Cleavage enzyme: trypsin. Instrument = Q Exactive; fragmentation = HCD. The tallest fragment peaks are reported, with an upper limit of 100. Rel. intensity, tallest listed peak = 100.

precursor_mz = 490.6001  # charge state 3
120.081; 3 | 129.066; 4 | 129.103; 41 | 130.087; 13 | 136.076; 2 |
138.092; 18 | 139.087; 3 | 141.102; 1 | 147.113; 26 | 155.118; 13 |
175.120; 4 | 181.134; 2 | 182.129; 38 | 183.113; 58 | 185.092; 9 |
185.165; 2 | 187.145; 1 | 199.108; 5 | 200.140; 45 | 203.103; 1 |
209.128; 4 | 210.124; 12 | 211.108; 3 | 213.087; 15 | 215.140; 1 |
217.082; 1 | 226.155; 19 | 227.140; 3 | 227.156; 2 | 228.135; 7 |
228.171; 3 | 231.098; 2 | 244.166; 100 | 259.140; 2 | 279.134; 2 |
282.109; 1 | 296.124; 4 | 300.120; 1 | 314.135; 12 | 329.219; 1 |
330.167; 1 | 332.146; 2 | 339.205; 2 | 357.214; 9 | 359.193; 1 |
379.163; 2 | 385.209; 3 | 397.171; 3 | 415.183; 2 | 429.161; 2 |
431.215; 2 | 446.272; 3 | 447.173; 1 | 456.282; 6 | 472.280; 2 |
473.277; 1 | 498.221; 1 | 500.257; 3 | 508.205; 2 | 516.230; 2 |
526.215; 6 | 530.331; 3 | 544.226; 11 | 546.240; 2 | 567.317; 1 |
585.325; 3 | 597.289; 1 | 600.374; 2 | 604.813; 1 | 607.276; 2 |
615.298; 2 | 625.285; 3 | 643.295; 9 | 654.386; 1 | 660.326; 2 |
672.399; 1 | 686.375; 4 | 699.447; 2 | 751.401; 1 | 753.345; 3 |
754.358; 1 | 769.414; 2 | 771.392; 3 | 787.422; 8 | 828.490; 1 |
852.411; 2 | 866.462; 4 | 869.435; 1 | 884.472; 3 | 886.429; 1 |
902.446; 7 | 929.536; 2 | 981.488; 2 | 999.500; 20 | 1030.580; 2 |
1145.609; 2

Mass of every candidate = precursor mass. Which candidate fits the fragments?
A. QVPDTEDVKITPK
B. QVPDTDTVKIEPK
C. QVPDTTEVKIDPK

C

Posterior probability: 99%
Identified fragments: 147.11 y1 | 244.17 y2 | 359.19 y3 | 472.28 y4 | 600.37 y5 | 699.45 y6 | 828.49 y7 | 929.54 y8 | 1030.58 y9 | 1145.61 y10 | 228.14 b2 | 129.10 y1-H2O | 130.09 y1-NH3 | 226.16 y2-H2O | 227.14 y2-NH3 | 210.12 b2-H2O | 211.11 b2-NH3 | 625.29 b6-NH3 | 753.35 b7-H2O | 852.41 b8-H2O | 981.49 b9-NH3 | 604.81 b11-H2O^2 | 200.14 a2 | 296.12 int. PDT-H2O | 314.14 int. PDT | 330.17 int. TEV | 332.15 int. TTE | 339.21 int. EVK-H2O | 357.21 int. EVK | 415.18 int. PDTT | 431.22 int. TTEV | 447.17 int. DTTE | 456.28 int. VKID | 544.23 int. PDTTE | 643.30 int. PDTTEV